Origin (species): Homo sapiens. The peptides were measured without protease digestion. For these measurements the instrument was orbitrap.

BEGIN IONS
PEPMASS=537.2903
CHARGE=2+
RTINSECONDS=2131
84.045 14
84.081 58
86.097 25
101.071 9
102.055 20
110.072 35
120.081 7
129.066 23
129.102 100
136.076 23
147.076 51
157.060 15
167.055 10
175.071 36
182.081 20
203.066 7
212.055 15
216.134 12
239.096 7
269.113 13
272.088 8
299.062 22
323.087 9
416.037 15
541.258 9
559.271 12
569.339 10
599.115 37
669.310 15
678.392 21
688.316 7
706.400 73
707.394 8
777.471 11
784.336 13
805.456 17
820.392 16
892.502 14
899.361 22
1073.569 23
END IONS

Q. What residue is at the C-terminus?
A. Tyrosine [Y].

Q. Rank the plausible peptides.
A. KLQAQHVSY [confident]

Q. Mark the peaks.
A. 84.045: Q-17 immonium, 84.081: K-17 immonium, 86.097: L/I immonium, 101.071: Q immonium, 110.072: H immonium, 136.076: Y immonium, 182.081: y1, 269.113: y2, 569.339: b5, 706.400: b6, 892.502: b8, 1073.569: p

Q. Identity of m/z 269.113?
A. Ion y2 is the peak at m/z 269.113: the last 2 residues (SY), charge 1+.